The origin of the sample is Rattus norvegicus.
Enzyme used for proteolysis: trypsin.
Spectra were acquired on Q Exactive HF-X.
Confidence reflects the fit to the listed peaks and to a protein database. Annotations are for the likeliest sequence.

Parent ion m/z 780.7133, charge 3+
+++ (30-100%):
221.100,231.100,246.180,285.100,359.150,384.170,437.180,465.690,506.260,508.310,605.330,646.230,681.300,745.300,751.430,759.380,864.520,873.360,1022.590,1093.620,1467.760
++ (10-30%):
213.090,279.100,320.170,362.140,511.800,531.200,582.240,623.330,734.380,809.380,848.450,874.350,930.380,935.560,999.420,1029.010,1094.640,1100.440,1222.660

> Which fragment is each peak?
- 221.100: b2-CH4SO
- 246.180: y2
- 285.100: b2
- 320.170: b3-CH4SO
- 384.170: b3
- 437.180: b7++
- 465.690: b8++
- 506.260: internal KDYV
- 508.310: y4
- 511.800: y9++
- 531.200: b4
- 605.330: y5-H2O
- 623.330: y5
- 646.230: b5
- 681.300: b6-CH4SO
- 734.380: y14++
- 745.300: b6
- 751.430: y6
- 759.380: precursor-CH4SO+++
- 864.520: y7
- 873.360: b7
- 930.380: b8
- 935.560: y8
- 999.420: b9-H2O
- 1022.590: y9
- 1093.620: y10
- 1100.440: b10-H2O
- 1222.660: y11
- 1467.760: y14

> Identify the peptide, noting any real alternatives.
M[Oxidation]HVM[Oxidation]DVQGSTEASAIKDYVVK (firm, 99%)

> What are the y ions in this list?
y2, y4, y5, y6, y7, y8, y9, y10, y11 and y14.